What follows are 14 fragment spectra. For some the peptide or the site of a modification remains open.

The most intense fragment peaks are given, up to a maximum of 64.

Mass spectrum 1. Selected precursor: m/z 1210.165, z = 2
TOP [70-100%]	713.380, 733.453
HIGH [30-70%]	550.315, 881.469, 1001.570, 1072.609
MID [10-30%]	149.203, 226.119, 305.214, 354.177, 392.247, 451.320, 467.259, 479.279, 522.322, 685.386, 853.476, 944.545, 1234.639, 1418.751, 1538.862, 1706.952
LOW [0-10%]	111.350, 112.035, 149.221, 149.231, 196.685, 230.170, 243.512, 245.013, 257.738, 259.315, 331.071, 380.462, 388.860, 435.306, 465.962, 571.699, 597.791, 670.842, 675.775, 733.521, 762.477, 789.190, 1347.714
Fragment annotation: nothing assigned
Leading candidate: no peptide assigned

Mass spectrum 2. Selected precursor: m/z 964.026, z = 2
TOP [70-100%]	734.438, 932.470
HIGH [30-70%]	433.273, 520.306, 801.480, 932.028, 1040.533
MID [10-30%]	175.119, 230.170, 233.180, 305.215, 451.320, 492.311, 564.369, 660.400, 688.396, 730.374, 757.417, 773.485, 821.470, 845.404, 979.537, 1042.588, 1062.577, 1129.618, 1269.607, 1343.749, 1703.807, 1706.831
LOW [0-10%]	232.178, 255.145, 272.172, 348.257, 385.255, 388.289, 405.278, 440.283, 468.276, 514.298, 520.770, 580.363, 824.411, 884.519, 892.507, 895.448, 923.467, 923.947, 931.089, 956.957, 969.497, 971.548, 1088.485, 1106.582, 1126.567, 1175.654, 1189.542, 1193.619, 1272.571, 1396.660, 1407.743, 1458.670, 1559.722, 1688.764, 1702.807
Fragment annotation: nothing assigned
Leading candidate: no peptide assigned

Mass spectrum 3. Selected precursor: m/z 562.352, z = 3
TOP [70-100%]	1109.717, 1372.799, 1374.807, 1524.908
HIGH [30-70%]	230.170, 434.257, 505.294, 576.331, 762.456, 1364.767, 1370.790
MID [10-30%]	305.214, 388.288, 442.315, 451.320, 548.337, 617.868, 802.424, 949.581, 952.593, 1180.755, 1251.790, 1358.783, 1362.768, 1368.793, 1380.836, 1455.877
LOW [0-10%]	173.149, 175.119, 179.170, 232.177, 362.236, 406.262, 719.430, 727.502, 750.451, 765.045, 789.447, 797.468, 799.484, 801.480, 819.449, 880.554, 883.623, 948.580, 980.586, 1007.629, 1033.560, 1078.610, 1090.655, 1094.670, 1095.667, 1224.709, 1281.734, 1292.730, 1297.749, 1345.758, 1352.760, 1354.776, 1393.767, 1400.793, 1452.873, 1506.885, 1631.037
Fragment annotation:
305.214: intact tag
406.262: a1
434.257: b1
442.315: y2++
451.320: y1
505.294: b2
548.337: a3
576.331: b3
617.868: b6++
802.424: b5
883.623: y2
1109.717: y4
1180.755: y5
1251.790: y6
Leading candidate: [TMTpro]-EAAPEK[TMTpro]K[TMTpro], probability 70%

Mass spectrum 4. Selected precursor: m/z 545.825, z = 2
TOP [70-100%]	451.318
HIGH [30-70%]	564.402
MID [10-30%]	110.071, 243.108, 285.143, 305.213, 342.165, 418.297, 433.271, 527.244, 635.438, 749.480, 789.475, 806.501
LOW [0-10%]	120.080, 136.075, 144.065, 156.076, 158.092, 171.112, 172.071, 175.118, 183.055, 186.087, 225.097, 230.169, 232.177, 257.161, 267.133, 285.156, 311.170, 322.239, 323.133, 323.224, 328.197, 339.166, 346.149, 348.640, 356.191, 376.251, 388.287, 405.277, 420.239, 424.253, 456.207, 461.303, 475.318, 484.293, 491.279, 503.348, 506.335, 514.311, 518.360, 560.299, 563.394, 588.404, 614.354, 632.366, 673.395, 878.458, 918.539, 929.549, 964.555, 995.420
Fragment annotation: nothing assigned
Leading candidate: unassigned

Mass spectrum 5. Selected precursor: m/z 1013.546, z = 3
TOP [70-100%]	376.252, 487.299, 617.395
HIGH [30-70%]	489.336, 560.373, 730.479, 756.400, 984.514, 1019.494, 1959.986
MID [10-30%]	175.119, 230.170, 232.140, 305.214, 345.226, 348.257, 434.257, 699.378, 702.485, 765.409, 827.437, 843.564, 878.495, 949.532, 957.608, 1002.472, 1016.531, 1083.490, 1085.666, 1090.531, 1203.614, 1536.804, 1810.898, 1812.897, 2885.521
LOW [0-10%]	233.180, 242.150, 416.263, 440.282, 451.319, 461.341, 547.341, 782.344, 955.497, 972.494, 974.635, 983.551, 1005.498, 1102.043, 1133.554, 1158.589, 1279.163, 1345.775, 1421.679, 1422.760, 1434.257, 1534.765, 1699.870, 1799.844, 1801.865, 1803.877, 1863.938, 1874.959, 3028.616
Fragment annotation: nothing assigned
Leading candidate: none found

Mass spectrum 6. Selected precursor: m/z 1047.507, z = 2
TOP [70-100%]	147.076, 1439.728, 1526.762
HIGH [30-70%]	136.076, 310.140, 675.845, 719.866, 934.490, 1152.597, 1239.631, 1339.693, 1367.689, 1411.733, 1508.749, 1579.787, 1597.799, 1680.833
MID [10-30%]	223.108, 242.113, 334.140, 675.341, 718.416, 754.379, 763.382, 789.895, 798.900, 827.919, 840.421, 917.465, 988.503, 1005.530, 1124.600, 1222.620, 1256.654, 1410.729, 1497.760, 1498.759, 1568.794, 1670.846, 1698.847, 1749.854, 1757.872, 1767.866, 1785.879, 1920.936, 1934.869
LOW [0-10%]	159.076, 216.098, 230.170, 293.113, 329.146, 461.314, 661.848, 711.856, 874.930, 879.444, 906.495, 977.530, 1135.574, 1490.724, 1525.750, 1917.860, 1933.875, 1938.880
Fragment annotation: nothing assigned
Leading candidate: unknown

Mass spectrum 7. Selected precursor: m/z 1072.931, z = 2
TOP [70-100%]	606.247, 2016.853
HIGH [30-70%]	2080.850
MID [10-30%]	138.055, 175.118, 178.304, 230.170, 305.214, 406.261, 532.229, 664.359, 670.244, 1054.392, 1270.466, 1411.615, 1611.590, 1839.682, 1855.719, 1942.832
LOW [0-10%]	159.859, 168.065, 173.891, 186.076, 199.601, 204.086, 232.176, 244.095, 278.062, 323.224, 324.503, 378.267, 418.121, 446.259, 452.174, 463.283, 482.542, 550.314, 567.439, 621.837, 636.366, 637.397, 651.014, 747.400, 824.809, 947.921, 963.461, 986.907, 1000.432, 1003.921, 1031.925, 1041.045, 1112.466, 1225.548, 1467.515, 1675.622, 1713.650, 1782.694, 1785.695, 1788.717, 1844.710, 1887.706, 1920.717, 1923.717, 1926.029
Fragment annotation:
175.118: y1
305.214: intact tag
378.267: a1
406.261: b1
452.174: y3
463.283: b2
550.314: b3
606.247: y5-CH4SO
636.366: a4
664.359: b4
670.244: y5
1054.392: y9-CH4SO
1112.466: b8-CH4SO
1225.548: b9-CH4SO
1270.466: y11-CH4SO
1411.615: b11-CH4SO
Leading candidate: [+304.2071]-TGSNM[+15.9949]SEC[+45.9877]LADAM[+15.9949]C[+45.9877]QR, probability 80%

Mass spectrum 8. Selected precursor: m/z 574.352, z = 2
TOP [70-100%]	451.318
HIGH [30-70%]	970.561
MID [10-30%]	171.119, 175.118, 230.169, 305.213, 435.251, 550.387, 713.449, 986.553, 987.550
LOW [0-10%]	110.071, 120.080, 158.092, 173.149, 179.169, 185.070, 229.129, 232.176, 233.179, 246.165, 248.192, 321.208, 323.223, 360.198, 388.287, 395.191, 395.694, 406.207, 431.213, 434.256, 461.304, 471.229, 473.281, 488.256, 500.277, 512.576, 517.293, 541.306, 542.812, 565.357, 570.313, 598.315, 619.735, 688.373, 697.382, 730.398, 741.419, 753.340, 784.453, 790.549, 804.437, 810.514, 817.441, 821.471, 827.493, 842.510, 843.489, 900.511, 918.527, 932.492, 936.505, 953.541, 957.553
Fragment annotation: nothing assigned
Leading candidate: unidentified

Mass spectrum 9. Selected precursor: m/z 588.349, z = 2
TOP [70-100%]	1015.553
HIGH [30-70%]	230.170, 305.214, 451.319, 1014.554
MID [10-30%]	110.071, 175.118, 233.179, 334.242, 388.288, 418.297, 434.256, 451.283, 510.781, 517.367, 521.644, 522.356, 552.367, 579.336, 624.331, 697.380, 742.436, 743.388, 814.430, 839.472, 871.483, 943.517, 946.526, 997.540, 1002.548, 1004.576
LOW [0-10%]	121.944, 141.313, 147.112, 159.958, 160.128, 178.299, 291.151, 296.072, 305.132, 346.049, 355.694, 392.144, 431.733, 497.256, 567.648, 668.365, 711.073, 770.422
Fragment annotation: nothing assigned
Leading candidate: unknown

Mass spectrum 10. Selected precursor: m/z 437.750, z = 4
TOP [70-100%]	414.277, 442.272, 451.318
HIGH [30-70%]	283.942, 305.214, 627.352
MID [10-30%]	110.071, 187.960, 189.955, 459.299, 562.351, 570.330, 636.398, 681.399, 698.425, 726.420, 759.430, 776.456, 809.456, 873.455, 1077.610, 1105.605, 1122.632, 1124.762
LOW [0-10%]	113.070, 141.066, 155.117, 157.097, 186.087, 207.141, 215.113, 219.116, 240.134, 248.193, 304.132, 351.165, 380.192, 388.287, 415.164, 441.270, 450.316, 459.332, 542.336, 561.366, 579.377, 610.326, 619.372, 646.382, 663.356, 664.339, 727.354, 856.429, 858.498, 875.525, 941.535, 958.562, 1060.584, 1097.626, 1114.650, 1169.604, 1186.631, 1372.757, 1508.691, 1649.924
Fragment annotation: nothing assigned
Leading candidate: not identified

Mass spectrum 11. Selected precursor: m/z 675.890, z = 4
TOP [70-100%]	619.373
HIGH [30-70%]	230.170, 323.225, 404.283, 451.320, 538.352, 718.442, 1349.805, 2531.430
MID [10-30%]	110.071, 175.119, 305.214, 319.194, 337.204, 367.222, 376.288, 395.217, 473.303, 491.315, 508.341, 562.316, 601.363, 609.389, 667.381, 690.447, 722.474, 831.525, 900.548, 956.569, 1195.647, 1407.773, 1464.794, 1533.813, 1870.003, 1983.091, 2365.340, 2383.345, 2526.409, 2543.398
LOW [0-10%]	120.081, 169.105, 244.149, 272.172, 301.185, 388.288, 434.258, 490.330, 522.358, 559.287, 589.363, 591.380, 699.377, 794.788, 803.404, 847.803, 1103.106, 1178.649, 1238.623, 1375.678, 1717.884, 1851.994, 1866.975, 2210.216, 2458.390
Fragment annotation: nothing assigned
Leading candidate: unassigned

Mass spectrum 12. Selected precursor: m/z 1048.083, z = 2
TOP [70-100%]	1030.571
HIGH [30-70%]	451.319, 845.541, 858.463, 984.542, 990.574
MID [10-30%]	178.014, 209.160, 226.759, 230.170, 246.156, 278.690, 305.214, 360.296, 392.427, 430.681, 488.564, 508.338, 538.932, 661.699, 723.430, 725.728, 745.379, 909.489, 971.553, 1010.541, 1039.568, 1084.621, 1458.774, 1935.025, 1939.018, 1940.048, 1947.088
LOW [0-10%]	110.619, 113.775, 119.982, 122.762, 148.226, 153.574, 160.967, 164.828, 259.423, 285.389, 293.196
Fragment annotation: nothing assigned
Leading candidate: not identified

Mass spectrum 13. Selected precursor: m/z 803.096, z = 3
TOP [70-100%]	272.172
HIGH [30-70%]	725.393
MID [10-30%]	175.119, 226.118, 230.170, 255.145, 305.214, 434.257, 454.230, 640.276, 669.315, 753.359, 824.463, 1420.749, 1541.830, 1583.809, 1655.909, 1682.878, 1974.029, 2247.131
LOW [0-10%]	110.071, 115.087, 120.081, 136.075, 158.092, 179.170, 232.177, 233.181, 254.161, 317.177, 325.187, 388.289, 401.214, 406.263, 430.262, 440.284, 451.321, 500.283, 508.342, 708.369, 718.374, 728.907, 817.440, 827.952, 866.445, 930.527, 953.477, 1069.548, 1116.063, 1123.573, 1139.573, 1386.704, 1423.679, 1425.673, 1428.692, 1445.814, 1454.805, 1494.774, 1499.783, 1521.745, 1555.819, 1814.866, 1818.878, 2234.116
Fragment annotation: nothing assigned
Leading candidate: no reliable match

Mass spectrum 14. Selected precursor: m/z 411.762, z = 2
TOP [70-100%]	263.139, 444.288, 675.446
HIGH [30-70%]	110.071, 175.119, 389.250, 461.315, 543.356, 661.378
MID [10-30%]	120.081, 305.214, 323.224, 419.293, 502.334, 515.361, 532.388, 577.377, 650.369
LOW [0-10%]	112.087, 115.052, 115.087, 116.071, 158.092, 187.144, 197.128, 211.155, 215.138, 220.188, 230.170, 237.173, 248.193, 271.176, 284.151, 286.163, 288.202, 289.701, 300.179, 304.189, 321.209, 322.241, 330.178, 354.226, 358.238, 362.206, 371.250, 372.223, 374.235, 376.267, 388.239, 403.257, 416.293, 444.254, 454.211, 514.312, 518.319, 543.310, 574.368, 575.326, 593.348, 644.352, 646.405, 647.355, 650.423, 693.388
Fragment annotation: nothing assigned
Leading candidate: none found

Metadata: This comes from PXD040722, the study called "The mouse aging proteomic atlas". Sample: Mus musculus. For digestion, trypsin was used. Measurements were performed with Orbitrap Fusion Lumos as the instrument.